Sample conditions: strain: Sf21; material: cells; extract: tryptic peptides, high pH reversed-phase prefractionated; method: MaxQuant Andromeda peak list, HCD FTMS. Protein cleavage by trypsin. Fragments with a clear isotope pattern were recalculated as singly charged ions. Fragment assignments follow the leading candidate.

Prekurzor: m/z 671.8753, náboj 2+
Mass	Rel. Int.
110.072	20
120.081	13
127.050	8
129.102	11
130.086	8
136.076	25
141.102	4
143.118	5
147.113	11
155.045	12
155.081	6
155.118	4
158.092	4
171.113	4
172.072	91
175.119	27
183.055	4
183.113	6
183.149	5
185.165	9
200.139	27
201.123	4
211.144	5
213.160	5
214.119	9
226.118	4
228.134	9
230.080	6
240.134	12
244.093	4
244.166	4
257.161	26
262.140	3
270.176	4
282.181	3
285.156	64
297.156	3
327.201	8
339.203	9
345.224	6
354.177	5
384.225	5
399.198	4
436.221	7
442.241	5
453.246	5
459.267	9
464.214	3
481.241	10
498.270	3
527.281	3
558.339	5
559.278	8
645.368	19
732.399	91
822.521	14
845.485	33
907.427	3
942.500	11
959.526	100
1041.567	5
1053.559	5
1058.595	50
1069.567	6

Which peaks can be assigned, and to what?
143.118 GI-CO internal
155.045 b2-NH3
158.092 y1-NH3
171.113 GI internal
172.072 b2
175.119 y1
183.113 IS-H2O internal
185.165 IV-CO internal
200.139 NI-CO internal
201.123 IS internal
213.160 IV internal
214.119 VN internal
228.134 NI internal
257.161 a3
285.156 b3
327.201 NIV internal
345.224 y3
384.225 b4
442.241 y4-NH3
459.267 y4
481.241 b5-NH3
498.270 b5
558.339 y5
645.368 y6
732.399 y7
845.485 y8
942.500 y9-NH3
959.526 y9
1041.567 y10-NH3
1058.595 y10

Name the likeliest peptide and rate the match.
GNIVNISSVNGIR
Estimated probability: 0.99
Not ruled out: none found

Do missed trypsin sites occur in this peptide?
Count: 0.